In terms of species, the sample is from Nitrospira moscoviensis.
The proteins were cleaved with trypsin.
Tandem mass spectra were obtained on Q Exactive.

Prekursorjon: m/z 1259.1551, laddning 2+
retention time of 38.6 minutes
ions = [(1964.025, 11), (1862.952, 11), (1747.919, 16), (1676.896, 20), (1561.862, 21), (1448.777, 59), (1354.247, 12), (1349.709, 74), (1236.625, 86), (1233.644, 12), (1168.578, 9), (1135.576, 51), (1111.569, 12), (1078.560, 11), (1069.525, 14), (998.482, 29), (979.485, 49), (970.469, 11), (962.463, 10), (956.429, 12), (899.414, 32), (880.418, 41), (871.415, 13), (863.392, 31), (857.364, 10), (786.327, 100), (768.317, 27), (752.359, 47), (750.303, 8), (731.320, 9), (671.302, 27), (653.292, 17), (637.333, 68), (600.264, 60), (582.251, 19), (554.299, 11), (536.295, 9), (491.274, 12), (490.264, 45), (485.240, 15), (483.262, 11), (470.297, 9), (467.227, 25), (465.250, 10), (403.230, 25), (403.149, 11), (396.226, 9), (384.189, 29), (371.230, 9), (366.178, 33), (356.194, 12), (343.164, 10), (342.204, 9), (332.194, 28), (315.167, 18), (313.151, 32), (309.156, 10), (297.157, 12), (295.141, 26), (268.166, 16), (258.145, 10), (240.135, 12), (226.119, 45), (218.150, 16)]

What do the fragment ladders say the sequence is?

Charge 2+ and m/z 1259.1551 put the neutral mass of the precursor at 2516.296 Da.

Reading from the C-terminal end, the y series starts at water plus a proton (19.018):
y2 218.150: +199.132 = possibly A + K
y3 332.194: +114.044 = N
y4 403.230: +71.036 = A
y5 490.264: +87.034 = S
y6 637.333: +147.069 = F
y7 752.359: +115.026 = D
y8 880.418: +128.059 = Q
y9 979.485: +99.067 = V
y10 1078.560: +99.075 = V
y11 1135.576: +57.016 = G
y12 1236.625: +101.049 = T
y13 1349.709: +113.084 = L/I
y14 1448.777: +99.068 = V
y15 1561.862: +113.085 = L/I
y16 1676.896: +115.034 = D
y17 1747.919: +71.023 = A
y18 1862.952: +115.033 = D
Going from the last y ion to the whole peptide (MH+): 654.35 = an unresolved gap

b series, reading in from the N-terminus, initial value a proton (1.007):
b? 268.166: +267.159 = an unresolved gap
b? 396.226: +128.060 = possibly Q, or A + G
b? 483.262: +87.036 = S
b? 554.299: +71.037 = A
b? 956.429: +402.130 = an unresolved gap
b? 1069.525: +113.096 = L/I
b? 1168.578: +99.053 = V

Given the precursor mass, the b ion at 554.299 and the y ion at 1862.952 break bonds that are 101.06 apart: T

So far the sequence reads [267.159 Da][128.060 Da]SATDADLVLTGVVQDFSAN[199.132 Da], with masses in place of the unread parts. L = Leu or Ile.

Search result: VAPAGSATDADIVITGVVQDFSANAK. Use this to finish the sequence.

VAP weighs 267.158, for the gap of 267.159.
AG weighs 128.059, for the gap of 128.060.
AK weighs 199.132, for the gap of 199.132.
Peptide mass: 2516.276 Da (calculated).

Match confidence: high, 99%
Fragment ions: y2 (218.150) | internal-PAG (226.119) | internal-APA (240.135) | internal-TGV (258.145) | b3 (268.166) | internal-APAG (297.157) | internal-PAGS (313.151) | y3-NH3 (315.167) | y3 (332.194) | internal-VQD (343.164) | internal-VITG (371.230) | internal-PAGSA (384.189) | b5 (396.226) | internal-TDAD (403.149) | y4 (403.230) | b6-H2O (465.250) | b6 (483.262) | internal-PAGSAT (485.240) | y5 (490.264) | b7 (554.299) | y6 (637.333) | y7 (752.359) | y8-NH3 (863.392) | y8 (880.418) | b11 (956.429) | y9-NH3 (962.463) | y9 (979.485) | b12 (1069.525) | y10 (1078.560) | y11 (1135.576) | b13 (1168.578) | y12 (1236.625) | y13 (1349.709) | y14 (1448.777) | y15 (1561.862) | y16 (1676.896) | y17 (1747.919) | y18 (1862.952)